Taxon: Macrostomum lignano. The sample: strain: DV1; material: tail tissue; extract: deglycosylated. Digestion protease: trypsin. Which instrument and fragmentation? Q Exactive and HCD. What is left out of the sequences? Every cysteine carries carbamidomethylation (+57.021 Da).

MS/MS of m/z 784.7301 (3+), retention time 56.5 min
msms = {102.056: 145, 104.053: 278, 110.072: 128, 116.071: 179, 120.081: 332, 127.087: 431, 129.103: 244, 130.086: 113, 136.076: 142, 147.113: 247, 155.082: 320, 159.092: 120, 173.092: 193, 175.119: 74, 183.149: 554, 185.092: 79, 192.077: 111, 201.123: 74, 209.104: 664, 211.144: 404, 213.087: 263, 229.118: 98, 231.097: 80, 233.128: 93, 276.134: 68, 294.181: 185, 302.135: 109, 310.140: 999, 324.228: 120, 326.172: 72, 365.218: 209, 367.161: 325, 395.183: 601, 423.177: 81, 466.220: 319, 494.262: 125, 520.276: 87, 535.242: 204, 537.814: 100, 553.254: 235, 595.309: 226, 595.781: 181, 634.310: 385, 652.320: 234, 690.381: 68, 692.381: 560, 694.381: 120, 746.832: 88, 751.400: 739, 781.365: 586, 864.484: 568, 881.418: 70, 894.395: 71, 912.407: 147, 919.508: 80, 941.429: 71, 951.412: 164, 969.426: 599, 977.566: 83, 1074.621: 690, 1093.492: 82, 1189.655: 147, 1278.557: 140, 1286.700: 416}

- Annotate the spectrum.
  {"310.140": "int PPD", "751.400": "y(7)", "1074.621": "y(10)", "209.104": "b(2)", "395.183": "b(3)", "969.426": "b(9)", "781.365": "b(7)", "864.484": "y(8)", "692.381": "y(13)^2+", "183.149": "int PI-CO", "127.087": "int GP-CO", "1286.700": "y(12)", "211.144": "int PI", "634.310": "b(6)-H2O", "120.081": "imm. F", "367.161": "int GPPD", "155.082": "int GP", "466.220": "b(4)", "104.053": "imm. M", "213.087": "int PD", "147.113": "y(1)", "129.103": "y(1)-H2O", "553.254": "b(5)", "652.320": "b(6)", "595.309": "y(5)", "365.218": "y(3)", "535.242": "b(5)-H2O", "294.181": "y(2)", "951.412": "b(9)-H2O", "1189.655": "y(11)", "912.407": "b(8)", "102.056": "imm. E", "1278.557": "b(12)", "110.072": "imm. H", "494.262": "y(4)", "159.092": "imm. W", "324.228": "int PIL", "694.381": "y(6)", "130.086": "y(1)-NH3", "302.135": "int TEA", "537.814": "y(10)^2+", "229.118": "int VE", "520.276": "int PPDPI", "977.566": "y(9)", "231.097": "int TE", "185.092": "int PD-CO", "201.123": "int VT", "326.172": "int DPI", "894.395": "b(8)-H2O", "941.429": "a(9)"}

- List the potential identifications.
  AHWASVEMGPPDPILGVTEAFK
Reliability: 99%

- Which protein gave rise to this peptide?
  Aspartate aminotransferase (BOX15_Mlig003462g3, A0A267DMS9), residues 27 to 48; it is shared, with other genes numbering 3.